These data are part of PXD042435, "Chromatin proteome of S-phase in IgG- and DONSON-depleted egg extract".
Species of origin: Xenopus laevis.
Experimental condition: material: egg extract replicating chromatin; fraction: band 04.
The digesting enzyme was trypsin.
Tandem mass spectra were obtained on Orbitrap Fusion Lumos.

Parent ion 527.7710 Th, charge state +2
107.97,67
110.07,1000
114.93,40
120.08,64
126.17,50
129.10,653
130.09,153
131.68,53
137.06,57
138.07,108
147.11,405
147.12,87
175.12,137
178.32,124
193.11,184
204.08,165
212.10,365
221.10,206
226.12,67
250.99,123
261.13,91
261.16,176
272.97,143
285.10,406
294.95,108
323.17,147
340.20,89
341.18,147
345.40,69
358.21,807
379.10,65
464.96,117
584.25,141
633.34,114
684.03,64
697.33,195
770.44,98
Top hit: HM(ox)LGEIPNK
Confidence: 99%
Chemical formula: C45H75N13O14S | Backbone bonds with an ion: 5 of 8 | Residues whose order the peaks leave open: H1-M2, L3-E5
Fragment assignments: 110.07 [immonium H], 129.10 [y1-18], 130.09 [y1-17], 147.11 [y1], 212.10 [internal PN], 221.10 [b2-64], 261.13 [internal M(ox)L], 261.16 [y2], 285.10 [b2], 340.20 [y3-18], 341.18 [y3-17], 358.21 [y3], 584.25 [b5], 697.33 [b6], 770.44 [y7]